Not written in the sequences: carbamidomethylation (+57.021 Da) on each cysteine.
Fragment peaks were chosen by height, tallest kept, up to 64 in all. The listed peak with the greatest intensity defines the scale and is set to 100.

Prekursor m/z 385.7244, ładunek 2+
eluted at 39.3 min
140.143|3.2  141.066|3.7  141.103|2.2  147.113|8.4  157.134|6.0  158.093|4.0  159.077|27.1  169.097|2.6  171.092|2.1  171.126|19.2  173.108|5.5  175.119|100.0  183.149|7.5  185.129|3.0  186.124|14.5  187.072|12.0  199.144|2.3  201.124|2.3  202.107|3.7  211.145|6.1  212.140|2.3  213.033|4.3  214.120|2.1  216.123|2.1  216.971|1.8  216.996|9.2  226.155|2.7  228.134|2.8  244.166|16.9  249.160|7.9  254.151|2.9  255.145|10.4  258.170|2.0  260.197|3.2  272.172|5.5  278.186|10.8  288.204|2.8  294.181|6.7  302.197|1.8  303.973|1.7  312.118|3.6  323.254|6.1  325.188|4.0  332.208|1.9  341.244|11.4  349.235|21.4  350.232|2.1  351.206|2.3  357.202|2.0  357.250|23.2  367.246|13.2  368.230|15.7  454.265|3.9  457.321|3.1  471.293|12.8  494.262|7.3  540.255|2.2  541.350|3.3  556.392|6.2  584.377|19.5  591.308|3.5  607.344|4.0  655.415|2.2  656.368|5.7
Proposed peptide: DALNPLK - 99%
Calculated monoisotopic mass: 769.4334 Da
Mass error: +1.1 ppm
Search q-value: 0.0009
Taxon: Danio rerio
Precursor neutral mass: 769.434 Da
Residues the ladder does not order: none
Peak assignments: 147.113 (y1); 159.077 (a2); 187.072 (b2); 260.197 (y2); 325.188 (int LNP); 357.250 (y3); 454.265 (y4-NH3); 471.293 (y4); 584.377 (y5); 655.415 (y6)

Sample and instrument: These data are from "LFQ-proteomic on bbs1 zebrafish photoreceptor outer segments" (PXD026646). The sample comes from Danio rerio. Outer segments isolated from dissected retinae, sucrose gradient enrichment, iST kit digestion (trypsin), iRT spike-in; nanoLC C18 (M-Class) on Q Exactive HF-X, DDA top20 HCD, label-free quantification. Sample details: material: photoreceptor outer segments (retina); genotype: bbs1 knockout; time: adult, 5 months; extract: sucrose gradient enriched outer segments. Cleaved with trypsin. Tandem mass spectra were obtained by HCD.